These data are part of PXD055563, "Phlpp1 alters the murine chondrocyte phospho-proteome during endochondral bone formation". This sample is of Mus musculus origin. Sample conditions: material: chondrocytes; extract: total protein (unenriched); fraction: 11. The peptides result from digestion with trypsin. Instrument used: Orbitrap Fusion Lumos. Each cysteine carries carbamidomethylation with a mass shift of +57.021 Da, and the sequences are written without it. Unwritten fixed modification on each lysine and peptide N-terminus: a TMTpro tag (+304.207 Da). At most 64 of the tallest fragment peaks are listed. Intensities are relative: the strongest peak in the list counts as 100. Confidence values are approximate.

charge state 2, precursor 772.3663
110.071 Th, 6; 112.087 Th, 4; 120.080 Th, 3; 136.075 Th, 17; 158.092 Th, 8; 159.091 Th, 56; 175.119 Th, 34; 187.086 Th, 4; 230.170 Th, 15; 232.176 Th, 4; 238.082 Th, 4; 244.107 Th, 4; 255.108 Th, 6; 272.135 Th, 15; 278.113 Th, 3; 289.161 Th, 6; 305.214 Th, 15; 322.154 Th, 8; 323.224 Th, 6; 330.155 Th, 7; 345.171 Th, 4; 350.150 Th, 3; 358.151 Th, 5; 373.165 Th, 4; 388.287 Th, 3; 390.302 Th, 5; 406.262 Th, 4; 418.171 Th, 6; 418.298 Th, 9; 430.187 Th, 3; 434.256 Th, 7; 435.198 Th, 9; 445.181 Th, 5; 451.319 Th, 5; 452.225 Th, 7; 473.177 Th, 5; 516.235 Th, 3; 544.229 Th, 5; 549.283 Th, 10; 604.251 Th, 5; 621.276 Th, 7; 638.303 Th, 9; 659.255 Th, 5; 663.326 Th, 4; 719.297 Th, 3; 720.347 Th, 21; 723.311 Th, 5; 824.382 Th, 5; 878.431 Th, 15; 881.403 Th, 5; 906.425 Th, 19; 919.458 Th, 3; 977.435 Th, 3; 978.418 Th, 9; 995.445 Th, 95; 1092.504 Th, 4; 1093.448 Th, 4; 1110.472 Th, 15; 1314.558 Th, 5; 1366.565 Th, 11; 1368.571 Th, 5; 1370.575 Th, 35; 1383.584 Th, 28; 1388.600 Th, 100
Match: EDGGGWWYNR - 0.99
Modified residues: only the fixed ones
Calculated mass: 1542.7176 Da
Precursor mass error: +0.3 ppm
Matched intensity: 58%
Backbone bonds with an ion: 8 of 9
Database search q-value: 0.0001
Order not shown by the fragments: none
Ions assigned: 175.119 -> y1 +R, 289.161 -> y2 +N, 452.225 -> y3 +Y, 638.303 -> y4 +W, 824.382 -> y5 +W, 881.403 -> y6 +G, 995.445 -> y8 +GG, 1110.472 -> y9 +D, 434.256 -> b1 +E, 549.283 -> b2 +D, 663.326 -> b4 +GG, 720.347 -> b5 +G, 906.425 -> b6 +W, 1092.504 -> b7 +W, 158.092 -> y1-NH3, 272.135 -> y2-NH3, 435.198 -> y3-NH3, 621.276 -> y4-NH3, 978.418 -> y8-NH3, 1093.448 -> y9-NH3, 406.262 -> a1, 878.431 -> a6, 244.107 -> GW internal, 278.113 -> YN internal, 322.154 -> WY-CO internal, 345.171 -> WW-CO internal, 350.150 -> WY internal, 358.151 -> GGGW internal, 373.165 -> WW internal, 430.187 -> GWW internal, 112.087 -> R-NH3 immonium, 136.075 -> Y immonium, 159.091 -> W immonium, 305.214 -> whole tag